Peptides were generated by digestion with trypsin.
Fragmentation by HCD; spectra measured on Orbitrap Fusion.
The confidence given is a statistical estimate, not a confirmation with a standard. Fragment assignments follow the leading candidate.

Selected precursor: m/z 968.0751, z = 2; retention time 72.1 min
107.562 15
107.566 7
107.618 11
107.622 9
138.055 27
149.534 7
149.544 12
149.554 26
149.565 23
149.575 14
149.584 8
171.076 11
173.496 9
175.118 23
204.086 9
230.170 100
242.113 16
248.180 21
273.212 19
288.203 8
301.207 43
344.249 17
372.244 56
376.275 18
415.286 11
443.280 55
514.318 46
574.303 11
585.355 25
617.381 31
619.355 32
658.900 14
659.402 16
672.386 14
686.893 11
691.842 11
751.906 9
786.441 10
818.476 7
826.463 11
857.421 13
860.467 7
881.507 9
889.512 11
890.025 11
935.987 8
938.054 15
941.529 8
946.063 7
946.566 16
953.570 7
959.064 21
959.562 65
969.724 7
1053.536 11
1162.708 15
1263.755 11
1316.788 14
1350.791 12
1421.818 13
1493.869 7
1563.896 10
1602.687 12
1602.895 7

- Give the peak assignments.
  175.118 (y1); 230.170 (tag ion); 273.212 (a1); 301.207 (b1); 344.249 (a2); 372.244 (b2); 415.286 (a3); 443.280 (b3); 514.318 (b4); 585.355 (b5); 619.355 (y5); 658.900 (b10^2); 659.402 (b10^2 M+1); 672.386 (b6); 860.467 (b8); 941.529 (b9-18); 959.064 (parent-18^2); 959.562 (parent-17^2); 1162.708 (y8); 1263.755 (y9); 1316.788 (b10); 1350.791 (y10); 1421.818 (y11); 1563.896 (y13)

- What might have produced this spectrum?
  (tmt)-AAAAASTSVK(tmt)PIFSR
Probability correct: 99%
Alternatives: nothing close

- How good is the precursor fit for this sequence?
  The computed m/z is 968.0750; the error is therefore +0.1 ppm.

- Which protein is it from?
  NADH dehydrogenase [ubiquinone] 1 alpha subcomplex subunit 6 (A0A8D1W6V0), residues 35 to 49 (not unique: other genes encoding it, 5).